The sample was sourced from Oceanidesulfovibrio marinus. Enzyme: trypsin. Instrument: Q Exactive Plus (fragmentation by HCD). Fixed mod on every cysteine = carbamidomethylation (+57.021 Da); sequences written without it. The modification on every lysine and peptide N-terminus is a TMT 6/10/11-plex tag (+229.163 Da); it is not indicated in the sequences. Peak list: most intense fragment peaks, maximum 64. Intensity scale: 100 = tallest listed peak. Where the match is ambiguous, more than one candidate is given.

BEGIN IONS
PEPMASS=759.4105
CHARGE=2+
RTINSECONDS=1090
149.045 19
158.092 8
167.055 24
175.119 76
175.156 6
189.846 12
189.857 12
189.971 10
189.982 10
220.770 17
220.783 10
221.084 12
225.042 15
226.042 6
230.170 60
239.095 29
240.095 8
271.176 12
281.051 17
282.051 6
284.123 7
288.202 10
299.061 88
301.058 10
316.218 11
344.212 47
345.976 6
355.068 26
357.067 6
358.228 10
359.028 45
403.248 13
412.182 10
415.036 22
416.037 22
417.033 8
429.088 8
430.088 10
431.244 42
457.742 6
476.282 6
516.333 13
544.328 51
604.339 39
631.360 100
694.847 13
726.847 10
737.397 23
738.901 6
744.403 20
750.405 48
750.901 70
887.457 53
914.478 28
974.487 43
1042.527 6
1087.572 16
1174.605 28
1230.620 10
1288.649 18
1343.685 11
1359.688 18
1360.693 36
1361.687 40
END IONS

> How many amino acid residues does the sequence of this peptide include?
12 residues long.

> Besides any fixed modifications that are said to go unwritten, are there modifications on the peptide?
No.

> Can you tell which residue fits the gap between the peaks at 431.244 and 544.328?
A gap of 113.084 fits leucine or isoleucine (L/I), residue mass 113.084.

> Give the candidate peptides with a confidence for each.
NSLSPGEQSTIR (prob. 0.99)

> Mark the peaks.
158.092 → y1-NH3
175.119 → y1
230.170 → intact tag
271.176 → y2-NH3
284.123 → internal PGE
288.202 → y2
316.218 → a1
344.212 → b1
403.248 → a2
412.182 → internal PGEQ
431.244 → b2
476.282 → y4
516.333 → a3
544.328 → b3
604.339 → y5
631.360 → b4
750.405 → precursor-H2O++
750.901 → precursor-NH3++
887.457 → y8
914.478 → b7
974.487 → y9
1042.527 → b8
1087.572 → y10
1174.605 → y11
1230.620 → b10

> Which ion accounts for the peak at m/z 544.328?
m/z 544.328 is labelled b3, which refers to the first 3 residues (NSL), charge 1+.